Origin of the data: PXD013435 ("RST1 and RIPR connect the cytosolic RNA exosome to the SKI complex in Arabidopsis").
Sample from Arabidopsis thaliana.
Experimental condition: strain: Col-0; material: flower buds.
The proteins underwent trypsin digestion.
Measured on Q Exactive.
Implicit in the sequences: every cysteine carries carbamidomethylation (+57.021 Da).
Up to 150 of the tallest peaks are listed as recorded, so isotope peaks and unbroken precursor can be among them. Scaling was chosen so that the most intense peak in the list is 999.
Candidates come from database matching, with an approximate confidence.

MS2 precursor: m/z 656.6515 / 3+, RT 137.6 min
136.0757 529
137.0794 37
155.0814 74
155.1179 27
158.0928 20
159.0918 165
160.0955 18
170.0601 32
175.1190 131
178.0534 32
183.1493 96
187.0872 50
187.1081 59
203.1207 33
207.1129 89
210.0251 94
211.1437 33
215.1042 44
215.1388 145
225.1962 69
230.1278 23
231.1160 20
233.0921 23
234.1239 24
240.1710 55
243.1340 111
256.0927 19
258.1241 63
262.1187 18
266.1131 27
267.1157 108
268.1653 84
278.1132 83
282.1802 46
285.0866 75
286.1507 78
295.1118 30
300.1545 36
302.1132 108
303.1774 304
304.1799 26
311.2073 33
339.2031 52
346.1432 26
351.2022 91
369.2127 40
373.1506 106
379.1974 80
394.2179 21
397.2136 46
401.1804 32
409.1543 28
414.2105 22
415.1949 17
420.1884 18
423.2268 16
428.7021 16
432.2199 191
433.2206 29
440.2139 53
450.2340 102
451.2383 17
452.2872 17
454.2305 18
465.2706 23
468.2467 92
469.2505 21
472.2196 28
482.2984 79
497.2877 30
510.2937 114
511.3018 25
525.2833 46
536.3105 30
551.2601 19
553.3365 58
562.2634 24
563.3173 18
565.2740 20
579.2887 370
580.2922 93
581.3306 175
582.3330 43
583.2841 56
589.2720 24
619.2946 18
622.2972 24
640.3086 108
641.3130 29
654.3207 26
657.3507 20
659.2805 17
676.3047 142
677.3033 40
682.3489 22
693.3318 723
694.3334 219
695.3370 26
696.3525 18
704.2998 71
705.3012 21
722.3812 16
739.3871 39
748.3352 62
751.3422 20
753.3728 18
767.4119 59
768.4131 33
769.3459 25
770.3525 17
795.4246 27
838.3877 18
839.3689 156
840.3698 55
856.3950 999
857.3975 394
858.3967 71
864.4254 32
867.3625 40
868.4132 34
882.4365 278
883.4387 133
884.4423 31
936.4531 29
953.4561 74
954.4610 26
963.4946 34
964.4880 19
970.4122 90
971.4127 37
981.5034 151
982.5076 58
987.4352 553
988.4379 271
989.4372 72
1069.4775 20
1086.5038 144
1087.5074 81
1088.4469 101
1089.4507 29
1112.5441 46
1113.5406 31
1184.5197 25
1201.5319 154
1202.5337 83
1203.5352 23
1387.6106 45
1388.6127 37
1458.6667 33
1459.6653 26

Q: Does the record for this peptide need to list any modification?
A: No modifications to list.

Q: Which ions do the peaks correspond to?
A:
175.1190 y1 +R
303.1774 y2 +Q
432.2199 y3 +E
579.2887 y4 +F
693.3318 y5 +N
856.3950 y6 +Y
428.7021 y6 2+
987.4352 y7 +M
1086.5038 y8 +V
1201.5319 y9 +D
1387.6106 y10 +W
243.1340 b2 +LE
300.1545 b3 +G
510.2937 b5 +PI
581.3306 b6 +A
767.4119 b7 +W
882.4365 b8 +D
981.5034 b9 +V
1112.5441 b10 +M
158.0928 y1-NH3
286.1507 y2-NH3
414.2105 y3-H2O
415.1949 y3-NH3
562.2634 y4-NH3
676.3047 y5-NH3
838.3877 y6-H2O
839.3689 y6-NH3
420.1884 y6-NH3 2+
970.4122 y7-NH3
1069.4775 y8-NH3
379.1974 b4-H2O
563.3173 b6-H2O
864.4254 b8-H2O
963.4946 b9-H2O
215.1388 a2
482.2984 a5
553.3365 a6
155.0814 GP internal
183.1493 PI-CO internal
187.1081 DV-CO internal
203.1207 VM-CO internal
211.1437 PI internal
215.1042 DV internal
230.1278 AW-CO internal
231.1160 VM internal
234.1239 NF-CO internal
258.1241 AW internal
262.1187 NF internal
267.1157 MY-CO internal
268.1653 GPI internal
278.1132 YN internal
282.1802 PIA internal
295.1118 MY internal
302.1132 WD internal
339.2031 GPIA internal
346.1432 DVM internal
373.1506 AWD internal
401.1804 WDV internal
409.1543 MYN internal
472.2196 AWDV internal
583.2841 PIAWD internal
136.0757 imm Y
159.0918 imm W
137.0794 imm Y 13C
160.0955 imm W 13C
304.1799 y2 13C
433.2206 y3 13C
511.3018 b5 13C
580.2922 y4 13C
582.3330 b6 13C
677.3033 y5-NH3 13C
694.3334 y5 13C
695.3370 y5 13C2
768.4131 b7 13C
840.3698 y6-NH3 13C
857.3975 y6 13C
858.3967 y6 13C2
883.4387 b8 13C
884.4423 b8 13C2
971.4127 y7-NH3 13C
982.5076 b9 13C
988.4379 y7 13C
989.4372 y7 13C2
1087.5074 y8 13C
1113.5406 b10 13C
1202.5337 y9 13C
1203.5352 y9 13C2
1388.6127 y10 13C

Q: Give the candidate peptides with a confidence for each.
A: LEGPIAWDVMYNFEQR
Estimated confidence: 0.99
Runners-up: nothing close

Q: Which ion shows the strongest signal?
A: You are looking at y6 at m/z 856.3950, which corresponds to the last 6 residues (YNFEQR), charge 1+.

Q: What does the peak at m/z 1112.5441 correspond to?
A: Peak m/z 1112.5441 -> b10: the first 10 residues (LEGPIAWDVM), charge 1+.